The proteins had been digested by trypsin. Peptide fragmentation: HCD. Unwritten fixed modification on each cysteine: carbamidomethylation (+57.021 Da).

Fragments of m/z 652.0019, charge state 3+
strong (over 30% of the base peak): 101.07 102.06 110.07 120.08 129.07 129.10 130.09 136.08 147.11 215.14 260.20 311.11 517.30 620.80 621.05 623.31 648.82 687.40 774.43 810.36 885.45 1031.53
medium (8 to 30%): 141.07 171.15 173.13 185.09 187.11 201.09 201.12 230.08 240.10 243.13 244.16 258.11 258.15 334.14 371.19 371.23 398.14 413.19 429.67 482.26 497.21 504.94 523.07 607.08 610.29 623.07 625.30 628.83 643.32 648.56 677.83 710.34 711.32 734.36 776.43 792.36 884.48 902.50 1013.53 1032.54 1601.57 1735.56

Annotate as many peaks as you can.
102.06: imm(E)
774.43: y8
517.30: y5
130.09: y1-NH3
147.11: y1
885.45: y9-NH3
687.40: y7
136.08: imm(Y)
810.36: b7
129.07: int GA
215.14: int EL-CO
101.07: imm(Q)
311.11: b2
1031.53: y10
260.20: y2
129.10: y1-H2O
610.29: b5
240.10: int EQ-H2O
884.48: y9-H2O
792.36: b7-H2O
371.23: y3-H2O
201.09: int AE
243.13: int EL
258.11: int EQ
334.14: b3-CH4SO
902.50: y9
628.83: y12-NH3^2
1013.53: y10-H2O
187.11: int SV
497.21: b4
398.14: b3
258.15: int SGL

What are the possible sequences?
YM(+15.99)SVIAELEQSGLGAELK, confident, 99%